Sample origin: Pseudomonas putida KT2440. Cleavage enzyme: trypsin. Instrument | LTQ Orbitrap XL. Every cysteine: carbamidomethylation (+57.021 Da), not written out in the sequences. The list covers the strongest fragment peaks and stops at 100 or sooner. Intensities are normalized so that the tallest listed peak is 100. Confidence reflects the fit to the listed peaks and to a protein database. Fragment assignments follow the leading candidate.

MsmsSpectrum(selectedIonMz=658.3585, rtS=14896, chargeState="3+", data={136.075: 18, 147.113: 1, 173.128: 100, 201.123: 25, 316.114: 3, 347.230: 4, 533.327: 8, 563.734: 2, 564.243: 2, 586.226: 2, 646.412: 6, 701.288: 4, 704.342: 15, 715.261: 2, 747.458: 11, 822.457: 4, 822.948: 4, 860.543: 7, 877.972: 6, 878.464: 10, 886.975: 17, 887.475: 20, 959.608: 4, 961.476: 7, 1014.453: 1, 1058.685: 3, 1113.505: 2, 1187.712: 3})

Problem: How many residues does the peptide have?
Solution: Its length is 18 residues.

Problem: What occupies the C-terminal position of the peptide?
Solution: K, that is, lysine.

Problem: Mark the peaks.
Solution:
a2 173.128
b2 201.123
y16(2+)+i 887.475
y16(2+) 886.975
y7 747.458
y16-NH3(2+) 878.464
y5 533.327
y8 860.543
y6 646.412
y16-H2O(2+) 877.972
y3 347.230
y9 959.608
y15(2+) 822.457
y11 1187.712
y10 1058.685
b10 1113.505
y1 147.113
b9 1014.453

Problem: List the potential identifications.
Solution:
  SLEGDFHEVVLTLSVTVK | very strong